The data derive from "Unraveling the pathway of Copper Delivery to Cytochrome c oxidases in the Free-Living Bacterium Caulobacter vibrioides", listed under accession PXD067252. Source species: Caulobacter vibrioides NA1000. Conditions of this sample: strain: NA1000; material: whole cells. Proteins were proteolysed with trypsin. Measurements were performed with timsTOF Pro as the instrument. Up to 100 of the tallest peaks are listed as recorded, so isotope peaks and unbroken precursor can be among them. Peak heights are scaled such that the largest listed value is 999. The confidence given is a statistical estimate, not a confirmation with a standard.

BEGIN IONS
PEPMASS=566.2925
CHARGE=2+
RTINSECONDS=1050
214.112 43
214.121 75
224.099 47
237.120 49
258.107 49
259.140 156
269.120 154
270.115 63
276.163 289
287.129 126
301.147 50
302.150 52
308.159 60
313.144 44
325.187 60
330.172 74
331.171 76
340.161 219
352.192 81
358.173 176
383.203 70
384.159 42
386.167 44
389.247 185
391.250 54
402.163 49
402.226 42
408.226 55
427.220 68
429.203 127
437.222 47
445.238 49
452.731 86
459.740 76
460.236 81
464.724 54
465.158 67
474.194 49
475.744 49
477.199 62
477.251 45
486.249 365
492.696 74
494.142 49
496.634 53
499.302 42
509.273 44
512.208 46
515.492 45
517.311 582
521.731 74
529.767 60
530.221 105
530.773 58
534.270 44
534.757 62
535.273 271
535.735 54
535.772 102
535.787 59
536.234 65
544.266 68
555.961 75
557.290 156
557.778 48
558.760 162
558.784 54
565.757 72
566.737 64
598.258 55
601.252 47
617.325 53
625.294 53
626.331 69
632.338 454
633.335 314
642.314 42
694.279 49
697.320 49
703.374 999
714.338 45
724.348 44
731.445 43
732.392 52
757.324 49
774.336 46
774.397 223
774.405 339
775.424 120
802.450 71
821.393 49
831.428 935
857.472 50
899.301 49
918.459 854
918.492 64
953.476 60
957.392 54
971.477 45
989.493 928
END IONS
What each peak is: {"276.16": "y2", "389.25": "y3", "517.31": "y4", "632.34": "y5", "703.37": "y6", "352.19": "y6^2", "774.41": "y7", "831.43": "y8", "918.46": "y9", "459.74": "y9^2", "989.49": "y10", "214.12": "b3", "301.15": "b4", "358.17": "b5", "429.20": "b6", "259.14": "y2-NH3", "499.30": "y4-H2O", "971.48": "y10-H2O", "486.25": "y10-H2O^2", "340.16": "b5-H2O", "557.29": "precursor-H2O^2", "557.78": "precursor-NH3^2", "258.11": "internal-AAD", "386.17": "internal-AADQ", "633.34": "y5 isotope"}
Top hit: AAASGAADQITR (0.99)
Modifications: none | Elemental formula: C45H78N16O18 | Theoretical neutral mass: 1130.5680 Da | Precursor error: +2.2 ppm | Matched intensity: 60% | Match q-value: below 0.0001 | Measured neutral mass: 1130.570 Da